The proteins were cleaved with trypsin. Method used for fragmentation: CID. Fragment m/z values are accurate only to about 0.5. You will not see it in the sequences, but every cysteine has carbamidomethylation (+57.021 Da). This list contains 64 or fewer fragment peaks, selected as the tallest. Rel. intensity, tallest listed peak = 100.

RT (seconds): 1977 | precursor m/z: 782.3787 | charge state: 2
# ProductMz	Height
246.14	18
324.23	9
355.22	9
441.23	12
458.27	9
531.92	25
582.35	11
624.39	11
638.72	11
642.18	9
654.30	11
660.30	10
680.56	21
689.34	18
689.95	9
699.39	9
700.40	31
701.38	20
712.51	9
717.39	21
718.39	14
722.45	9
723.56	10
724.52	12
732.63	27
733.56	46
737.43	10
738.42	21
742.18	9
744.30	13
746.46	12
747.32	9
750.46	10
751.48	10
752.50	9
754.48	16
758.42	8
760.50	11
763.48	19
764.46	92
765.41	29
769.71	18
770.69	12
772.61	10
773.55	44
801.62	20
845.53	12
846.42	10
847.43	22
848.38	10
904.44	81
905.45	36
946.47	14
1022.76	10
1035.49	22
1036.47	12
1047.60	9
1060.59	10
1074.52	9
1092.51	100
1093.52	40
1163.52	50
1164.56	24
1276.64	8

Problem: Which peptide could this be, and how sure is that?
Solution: VSTLAGMGFSEEHAK
Confidence: 0.99

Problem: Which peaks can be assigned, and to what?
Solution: y3 355.22, y11++ 582.35, b7 660.30, b8-H2O 699.39, y6 700.40, b8 717.39, p-H2O++ 773.55, y7 847.43, y7 iso1 848.38, y8 904.44, y8 iso1 905.45, y9 1035.49, y9 iso1 1036.47, y10-H2O 1074.52, y10 1092.51, y10 iso1 1093.52, y11 1163.52, y11 iso1 1164.56, y12 1276.64

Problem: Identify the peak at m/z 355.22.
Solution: m/z 355.22 represents y3, namely the last 3 residues (HAK), charge 1+.